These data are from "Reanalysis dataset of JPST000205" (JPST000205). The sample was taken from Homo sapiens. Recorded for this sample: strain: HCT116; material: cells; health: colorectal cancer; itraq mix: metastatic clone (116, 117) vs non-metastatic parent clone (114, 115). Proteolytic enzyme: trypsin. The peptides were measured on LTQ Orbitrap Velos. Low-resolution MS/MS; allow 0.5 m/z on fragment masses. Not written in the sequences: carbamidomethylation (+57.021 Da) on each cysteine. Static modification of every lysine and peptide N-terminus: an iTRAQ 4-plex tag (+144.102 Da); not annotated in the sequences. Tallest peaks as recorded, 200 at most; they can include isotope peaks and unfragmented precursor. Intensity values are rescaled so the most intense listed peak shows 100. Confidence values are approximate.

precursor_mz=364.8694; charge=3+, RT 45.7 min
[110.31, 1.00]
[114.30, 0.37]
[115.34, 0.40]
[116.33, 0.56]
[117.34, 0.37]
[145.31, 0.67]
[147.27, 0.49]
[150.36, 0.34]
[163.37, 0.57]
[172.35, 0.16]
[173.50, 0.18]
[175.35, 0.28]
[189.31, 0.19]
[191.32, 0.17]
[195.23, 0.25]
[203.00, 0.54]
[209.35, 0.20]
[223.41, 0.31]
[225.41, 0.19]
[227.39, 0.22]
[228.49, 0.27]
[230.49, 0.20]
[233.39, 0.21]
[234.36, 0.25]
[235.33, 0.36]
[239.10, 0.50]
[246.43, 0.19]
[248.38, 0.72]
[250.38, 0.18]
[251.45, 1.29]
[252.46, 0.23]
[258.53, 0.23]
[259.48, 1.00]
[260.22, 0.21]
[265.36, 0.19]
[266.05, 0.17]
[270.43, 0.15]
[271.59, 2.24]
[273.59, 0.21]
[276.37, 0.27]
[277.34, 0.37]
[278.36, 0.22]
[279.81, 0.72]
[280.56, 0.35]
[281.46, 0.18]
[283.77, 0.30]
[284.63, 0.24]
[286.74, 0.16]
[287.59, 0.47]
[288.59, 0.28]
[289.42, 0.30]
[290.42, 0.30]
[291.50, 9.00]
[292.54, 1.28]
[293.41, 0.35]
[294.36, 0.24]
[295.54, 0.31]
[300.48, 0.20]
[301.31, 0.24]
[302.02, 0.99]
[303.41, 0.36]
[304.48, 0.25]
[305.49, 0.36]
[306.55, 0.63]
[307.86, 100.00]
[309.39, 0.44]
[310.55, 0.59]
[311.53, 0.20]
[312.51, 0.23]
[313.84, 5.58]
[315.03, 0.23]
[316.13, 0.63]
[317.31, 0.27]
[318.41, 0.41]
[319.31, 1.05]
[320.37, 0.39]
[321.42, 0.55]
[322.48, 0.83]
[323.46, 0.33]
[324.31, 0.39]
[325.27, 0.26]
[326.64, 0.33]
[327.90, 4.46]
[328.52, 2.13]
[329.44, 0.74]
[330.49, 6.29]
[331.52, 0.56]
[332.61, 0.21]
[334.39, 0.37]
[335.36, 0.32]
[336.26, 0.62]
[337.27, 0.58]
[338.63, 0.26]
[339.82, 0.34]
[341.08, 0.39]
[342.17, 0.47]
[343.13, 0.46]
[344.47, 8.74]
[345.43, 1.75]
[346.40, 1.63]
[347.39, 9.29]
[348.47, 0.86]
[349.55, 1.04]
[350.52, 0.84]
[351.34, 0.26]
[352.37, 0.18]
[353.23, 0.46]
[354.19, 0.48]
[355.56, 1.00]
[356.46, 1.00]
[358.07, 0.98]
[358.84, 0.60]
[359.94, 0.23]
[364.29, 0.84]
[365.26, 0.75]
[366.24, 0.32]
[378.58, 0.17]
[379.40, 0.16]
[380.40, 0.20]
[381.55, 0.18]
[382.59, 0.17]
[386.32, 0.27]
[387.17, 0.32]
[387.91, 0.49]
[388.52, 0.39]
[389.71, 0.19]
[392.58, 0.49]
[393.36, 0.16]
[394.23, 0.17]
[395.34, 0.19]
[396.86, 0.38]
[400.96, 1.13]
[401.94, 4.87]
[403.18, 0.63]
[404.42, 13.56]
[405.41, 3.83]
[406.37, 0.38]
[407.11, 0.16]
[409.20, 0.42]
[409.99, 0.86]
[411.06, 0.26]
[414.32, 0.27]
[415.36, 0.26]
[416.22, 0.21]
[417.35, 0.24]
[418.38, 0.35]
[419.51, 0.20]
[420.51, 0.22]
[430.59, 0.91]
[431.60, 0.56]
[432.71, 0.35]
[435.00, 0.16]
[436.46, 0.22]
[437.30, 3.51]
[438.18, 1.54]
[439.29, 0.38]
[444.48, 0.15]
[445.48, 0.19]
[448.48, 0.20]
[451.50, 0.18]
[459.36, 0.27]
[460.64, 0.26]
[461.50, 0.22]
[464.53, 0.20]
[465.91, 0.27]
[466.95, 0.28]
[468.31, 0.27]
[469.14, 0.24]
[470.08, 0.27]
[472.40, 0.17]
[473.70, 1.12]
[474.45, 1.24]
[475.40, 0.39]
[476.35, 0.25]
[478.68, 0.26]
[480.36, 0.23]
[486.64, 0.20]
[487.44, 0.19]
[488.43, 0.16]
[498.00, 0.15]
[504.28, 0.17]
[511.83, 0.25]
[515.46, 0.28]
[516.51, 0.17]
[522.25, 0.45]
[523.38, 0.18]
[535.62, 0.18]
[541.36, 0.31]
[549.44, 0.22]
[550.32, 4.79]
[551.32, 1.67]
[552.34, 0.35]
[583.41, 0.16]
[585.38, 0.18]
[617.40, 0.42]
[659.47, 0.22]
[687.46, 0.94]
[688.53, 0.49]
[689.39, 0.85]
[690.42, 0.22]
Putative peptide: FLANVNDR
Conf.: 90%
PTMs: only the fixed ones | Formula: C45[13C]3H77N14[15N]O14 | Precursor mass error: +1.7 ppm | Bond coverage: 2 of 7 | Organism: Homo sapiens | Neutral mass: 1091.586 Da | Order taken from the database: F1-L2, A3-V5, N6-R8
Assignments:
404.42 → y3 +NDR
344.47 → y6^2+ +ANV